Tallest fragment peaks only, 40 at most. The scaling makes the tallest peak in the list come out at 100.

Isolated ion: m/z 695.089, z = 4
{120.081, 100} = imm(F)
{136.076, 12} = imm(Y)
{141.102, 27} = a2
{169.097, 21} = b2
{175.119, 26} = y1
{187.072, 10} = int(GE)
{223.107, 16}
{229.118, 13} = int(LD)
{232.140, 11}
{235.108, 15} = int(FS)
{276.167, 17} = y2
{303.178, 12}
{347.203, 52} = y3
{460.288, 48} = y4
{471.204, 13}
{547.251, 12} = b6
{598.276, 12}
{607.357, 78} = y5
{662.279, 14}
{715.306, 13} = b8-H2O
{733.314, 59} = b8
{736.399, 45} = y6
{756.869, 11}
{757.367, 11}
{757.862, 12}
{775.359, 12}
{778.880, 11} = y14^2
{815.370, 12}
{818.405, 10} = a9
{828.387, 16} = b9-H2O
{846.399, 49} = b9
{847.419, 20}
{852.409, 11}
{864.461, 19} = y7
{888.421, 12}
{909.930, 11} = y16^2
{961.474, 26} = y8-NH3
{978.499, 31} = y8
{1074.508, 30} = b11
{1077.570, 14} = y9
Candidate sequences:
#1 APSYGAGELLDFSLADAVNQEFLATR with a sodium ion in place of a proton (+21.982 Da); the site is not settled (prob. 0.90)
Species: Mus musculus

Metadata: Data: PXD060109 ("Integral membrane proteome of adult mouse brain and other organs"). The sample was taken from Mus musculus. Recorded for this sample: genotype: wild type; material: bladder; extract: integral membrane fraction (carbonate-extracted); time: adult. Digested with trypsin.